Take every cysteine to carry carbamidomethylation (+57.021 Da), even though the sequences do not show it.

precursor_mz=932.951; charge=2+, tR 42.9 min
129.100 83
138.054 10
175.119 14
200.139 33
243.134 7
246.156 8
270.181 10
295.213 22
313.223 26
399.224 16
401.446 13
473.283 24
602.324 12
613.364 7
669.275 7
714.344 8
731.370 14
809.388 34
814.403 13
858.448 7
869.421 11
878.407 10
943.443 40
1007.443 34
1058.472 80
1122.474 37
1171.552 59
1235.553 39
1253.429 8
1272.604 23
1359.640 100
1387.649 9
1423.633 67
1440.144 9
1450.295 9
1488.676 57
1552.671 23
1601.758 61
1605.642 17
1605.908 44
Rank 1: AKLESTLDEM(ox)EENLAR (high)
PTMs: oxidation on M10
Theoretical neutral mass: 1863.8884 Da
Observed mass: 1863.887 Da
Fragment annotation:
175.119	y(1)
246.156	y(2)
473.283	y(4)
602.324	y(5)
731.370	y(6)
878.407	y(7)
1007.443	y(8)
1122.474	y(9)
1235.553	y(10)
1423.633	y(12)
1552.671	y(13)
200.139	b(2)
313.223	b(3)
858.448	b(8)
714.344	y(6)-17
814.403	y(7)-64
943.443	y(8)-64
1058.472	y(9)-64
1171.552	y(10)-64
1272.604	y(11)-64
1359.640	y(12)-64
1488.676	y(13)-64
1601.758	y(14)-64
295.213	b(3)-18
243.134	int(LE)

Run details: The sample was obtained from Schistosoma mansoni. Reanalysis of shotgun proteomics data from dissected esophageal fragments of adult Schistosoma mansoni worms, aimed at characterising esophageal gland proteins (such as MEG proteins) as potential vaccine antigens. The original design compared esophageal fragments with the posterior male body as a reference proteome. Conditions of this sample: material: esophageal fragment of adult worm; time: adult, 45 days after mouse infection. For digestion, trypsin was used. MS instrument: Q Exactive HF.